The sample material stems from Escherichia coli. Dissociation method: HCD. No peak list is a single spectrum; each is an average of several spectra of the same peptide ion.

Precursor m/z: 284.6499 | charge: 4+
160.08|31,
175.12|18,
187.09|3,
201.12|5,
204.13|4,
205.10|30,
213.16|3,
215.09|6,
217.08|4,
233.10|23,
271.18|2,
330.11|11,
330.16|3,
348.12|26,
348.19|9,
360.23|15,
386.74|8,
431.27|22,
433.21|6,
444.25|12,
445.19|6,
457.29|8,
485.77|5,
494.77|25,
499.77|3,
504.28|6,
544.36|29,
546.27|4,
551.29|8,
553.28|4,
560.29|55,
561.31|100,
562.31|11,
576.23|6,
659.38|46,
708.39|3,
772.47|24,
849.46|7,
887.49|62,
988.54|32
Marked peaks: 175.12 y1 | 360.23 y3 | 431.27 y4 | 544.36 y5 | 659.38 y6 | 772.47 y7 | 386.74 y7^2+ | 887.49 y8 | 444.25 y8^2+ | 988.54 y9 | 494.77 y9^2+ | 485.77 y9-H2O^2+ | 217.08 int(TD) | 330.16 int(TDL) | 445.19 int(TDLD)
Candidate peptides:
1) M[Oxidation]TDLDLAGKR 0.99
Molecular formula: C46H82N14O17S
Explained intensity: 45%
Backbone bonds with an ion: 8 of 9
Protein's organism: Escherichia coli
Residues whose order the peaks leave open: G8-K9